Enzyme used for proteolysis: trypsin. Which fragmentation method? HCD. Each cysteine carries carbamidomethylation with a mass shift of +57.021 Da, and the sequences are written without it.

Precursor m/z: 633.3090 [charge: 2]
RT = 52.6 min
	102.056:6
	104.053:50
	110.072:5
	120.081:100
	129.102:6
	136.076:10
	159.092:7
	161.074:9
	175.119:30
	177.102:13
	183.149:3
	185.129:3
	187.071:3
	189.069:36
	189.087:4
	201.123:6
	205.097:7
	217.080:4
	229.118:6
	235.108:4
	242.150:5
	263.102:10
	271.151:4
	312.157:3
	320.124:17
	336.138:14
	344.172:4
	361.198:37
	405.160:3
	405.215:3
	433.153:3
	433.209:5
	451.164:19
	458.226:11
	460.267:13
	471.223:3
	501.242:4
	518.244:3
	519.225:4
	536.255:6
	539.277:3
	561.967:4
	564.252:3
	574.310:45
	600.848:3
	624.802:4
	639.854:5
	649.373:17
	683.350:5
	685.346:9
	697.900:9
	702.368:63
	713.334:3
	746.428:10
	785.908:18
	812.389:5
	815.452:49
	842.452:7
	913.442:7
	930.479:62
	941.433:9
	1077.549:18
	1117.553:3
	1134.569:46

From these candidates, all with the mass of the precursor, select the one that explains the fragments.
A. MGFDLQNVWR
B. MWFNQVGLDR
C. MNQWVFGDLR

The answer is A. b and y ion matches: 14 for A, 2 for B and 2 for C.

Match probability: 99%
Fragment annotation: 104.053 -> immonium M; 120.081 -> immonium F; 159.092 -> immonium W; 161.074 -> a2; 175.119 -> y1; 177.102 -> int(GF-CO); 189.069 -> b2; 201.123 -> int(DL-CO); 205.097 -> int(GF); 229.118 -> int(DL); 235.108 -> int(FD-CO); 242.150 -> int(LQ); 263.102 -> int(FD); 320.124 -> int(GFD); 336.138 -> b3; 344.172 -> y2-NH3; 361.198 -> y2; 433.153 -> b4-H2O; 433.209 -> int(GFDL); 451.164 -> b4; 460.267 -> y3; 471.223 -> int(DLQN); 536.255 -> a5; 539.277 -> y8++; 564.252 -> b5; 574.310 -> y4; 624.802 -> p-NH3++; 685.346 -> y5-NH3; 702.368 -> y5; 815.452 -> y6; 930.479 -> y7; 1077.549 -> y8; 1117.553 -> y9-NH3; 1134.569 -> y9